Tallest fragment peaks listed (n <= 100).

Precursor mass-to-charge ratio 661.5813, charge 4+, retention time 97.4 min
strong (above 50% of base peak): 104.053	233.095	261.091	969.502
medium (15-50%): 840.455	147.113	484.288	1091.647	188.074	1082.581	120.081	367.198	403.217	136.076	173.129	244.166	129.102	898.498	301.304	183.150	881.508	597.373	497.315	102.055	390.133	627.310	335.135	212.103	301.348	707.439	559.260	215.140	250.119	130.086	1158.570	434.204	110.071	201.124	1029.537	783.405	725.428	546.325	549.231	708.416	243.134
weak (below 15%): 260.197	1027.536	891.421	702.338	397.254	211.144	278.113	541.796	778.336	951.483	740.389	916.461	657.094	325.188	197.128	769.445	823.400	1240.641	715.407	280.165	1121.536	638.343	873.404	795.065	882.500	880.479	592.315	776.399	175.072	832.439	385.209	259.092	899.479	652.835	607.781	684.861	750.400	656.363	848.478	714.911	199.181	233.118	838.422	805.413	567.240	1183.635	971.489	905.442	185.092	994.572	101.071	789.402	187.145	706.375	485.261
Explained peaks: 147.113 y1 +K | 260.197 y2 +L | 397.254 y3 +H | 484.288 y4 +S | 597.373 y5 +L | 725.428 y6 +Q | 840.455 y7 +D | 969.502 y8 +E | 485.261 y8²⁺ | 1082.581 y9 +L | 541.796 y9²⁺ | 1183.635 y10 +T | 592.315 y10²⁺ | 1240.641 y11 +G | 261.091 b2 +ME | 390.133 b3 +E | 916.461 b8 | 1029.537 b9 +I | 1158.570 b10 +E | 702.338 b12²⁺ +MN | 129.102 y1-H2O | 130.086 y1-NH3 | 951.483 y8-H2O | 233.095 a2 | 101.071 imm(Q) | 102.055 imm(E) | 104.053 imm(M) | 110.071 imm(H)
Proposed sequence: MEEIGRISIEMNGTLEDQLSHLK - very strong, 99%
Calculated monoisotopic mass: 2642.3044 Da
Error: -3.1 ppm
Intensity explained: 41%
Cleavages seen: 16 of 22
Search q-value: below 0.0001
Source protein: Alpha-actinin-4 (Actn4, P57780)
Species: Mus musculus
Neutral mass: 2642.296 Da
Residues whose order the peaks leave open: M1-E2, I4-S8, M11-N12

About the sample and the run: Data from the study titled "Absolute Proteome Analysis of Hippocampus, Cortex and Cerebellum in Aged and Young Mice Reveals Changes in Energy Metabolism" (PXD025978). The biological source of the sample is Mus musculus. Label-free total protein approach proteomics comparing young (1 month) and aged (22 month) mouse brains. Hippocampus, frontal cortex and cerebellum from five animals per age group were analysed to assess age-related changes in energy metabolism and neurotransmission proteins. Experimental condition: strain: C57BL/10J; extract: SDS lysate, MED FASP LysC and trypsin digest. The enzyme used for digestion was trypsin. Fragmentation by HCD; spectra measured on Q Exactive HF.